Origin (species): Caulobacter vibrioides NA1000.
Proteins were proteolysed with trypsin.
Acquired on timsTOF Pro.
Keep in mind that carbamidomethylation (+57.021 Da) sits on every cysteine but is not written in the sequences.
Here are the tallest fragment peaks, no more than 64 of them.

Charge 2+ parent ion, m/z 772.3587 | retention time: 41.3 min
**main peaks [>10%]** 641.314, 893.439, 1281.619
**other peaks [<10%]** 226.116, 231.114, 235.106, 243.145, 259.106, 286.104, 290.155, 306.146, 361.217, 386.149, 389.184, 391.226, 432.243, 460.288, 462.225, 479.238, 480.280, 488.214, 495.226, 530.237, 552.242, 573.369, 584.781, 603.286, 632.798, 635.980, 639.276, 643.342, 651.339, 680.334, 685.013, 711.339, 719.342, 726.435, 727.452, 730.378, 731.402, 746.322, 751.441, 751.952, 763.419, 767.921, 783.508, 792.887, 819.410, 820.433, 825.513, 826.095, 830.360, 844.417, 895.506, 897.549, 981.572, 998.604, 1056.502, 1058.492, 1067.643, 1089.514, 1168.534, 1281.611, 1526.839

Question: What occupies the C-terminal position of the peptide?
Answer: Lysine, symbol K.

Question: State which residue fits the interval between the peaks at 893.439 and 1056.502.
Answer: The gap equals 163.063 and corresponds to tyrosine (Y), which has a residue mass of 163.063.

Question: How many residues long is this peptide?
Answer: 12 residues.

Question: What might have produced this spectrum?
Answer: DFPQYYSYFSVK
How sure: firm, 99%

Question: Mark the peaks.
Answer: [(226.116, "internal-PQ"), (235.106, "a2"), (389.184, "internal-PQY"), (480.280, "y4"), (488.214, "b4"), (552.242, "internal-PQYY"), (632.798, "y10-NH3(2+)"), (639.276, "internal-PQYYS"), (641.314, "y10(2+)"), (643.342, "y5"), (730.378, "y6"), (893.439, "y7"), (1056.502, "y8"), (1281.619, "y10")]

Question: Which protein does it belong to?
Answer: D-alanyl-D-alanine serine-type carboxypeptidase CrbA (crbA, A0A0H3C8K5), residues 214 to 225.

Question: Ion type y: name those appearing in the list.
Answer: y4, y5, y6, y7, y8 and y10.

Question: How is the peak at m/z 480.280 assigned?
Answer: The peak at m/z 480.280 is y4: the last 4 residues (FSVK), charge 1+.